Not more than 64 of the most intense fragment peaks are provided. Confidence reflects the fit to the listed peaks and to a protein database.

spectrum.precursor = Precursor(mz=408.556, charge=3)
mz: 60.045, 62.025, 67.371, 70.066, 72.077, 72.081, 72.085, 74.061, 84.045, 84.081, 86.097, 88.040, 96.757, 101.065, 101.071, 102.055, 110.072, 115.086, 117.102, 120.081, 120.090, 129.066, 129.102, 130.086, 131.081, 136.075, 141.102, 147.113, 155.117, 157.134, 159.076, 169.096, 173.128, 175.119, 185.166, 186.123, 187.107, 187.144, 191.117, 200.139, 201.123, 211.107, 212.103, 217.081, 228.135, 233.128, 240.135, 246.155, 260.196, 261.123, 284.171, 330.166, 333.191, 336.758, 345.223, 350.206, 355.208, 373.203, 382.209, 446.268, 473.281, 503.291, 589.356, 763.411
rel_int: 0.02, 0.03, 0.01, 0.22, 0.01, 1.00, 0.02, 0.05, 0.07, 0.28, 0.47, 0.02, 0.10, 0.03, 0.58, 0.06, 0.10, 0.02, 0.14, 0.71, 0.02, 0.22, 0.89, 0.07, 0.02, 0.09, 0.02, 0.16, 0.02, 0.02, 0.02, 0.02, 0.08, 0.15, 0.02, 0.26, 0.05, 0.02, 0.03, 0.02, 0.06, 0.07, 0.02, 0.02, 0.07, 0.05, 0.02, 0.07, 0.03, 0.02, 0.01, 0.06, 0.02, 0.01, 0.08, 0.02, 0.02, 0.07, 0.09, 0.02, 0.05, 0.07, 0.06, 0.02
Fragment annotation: 175.119 is y1+ +R; 246.155 is y2+ +A; 345.223 is y3+ +V; 446.268 is y4+ +T; 503.291 is y5+ +G; 763.411 is y7+ +PY; 382.209 is y7++; 129.066 is b2+ +GA; 373.203 is y7-H2O++; 101.071 is a2+; 131.081 is internal GT-CO; 159.076 is internal GT; 173.128 is internal TV-CO; 186.123 is internal GK; 201.123 is internal TV; 233.128 is internal PY-CO; 261.123 is internal PY; 333.191 is internal FGK; 70.066 is imm P; 72.081 is imm V; 74.061 is imm T; 84.081 is imm K-NH3; 120.081 is imm F; 136.075 is imm Y
Assignment: GAFGKPYGTVAR (high, 99%)
Modified residues: none; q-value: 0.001; From protein: Ribosomal protein L10e/L16 domain-containing protein (TRIADDRAFT_63086, B3RMZ0); Residues: 117-128; Order not shown by the fragments: G1-A2, F3-K5, P6-Y7

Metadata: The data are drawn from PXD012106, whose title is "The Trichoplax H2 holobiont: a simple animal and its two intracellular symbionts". The biological source of the sample is Trichoplax sp. H2. Experimental condition: material: whole animals. The digest was prepared with trypsin. Tandem mass spectra were obtained on Q Exactive by means of HCD fragmentation.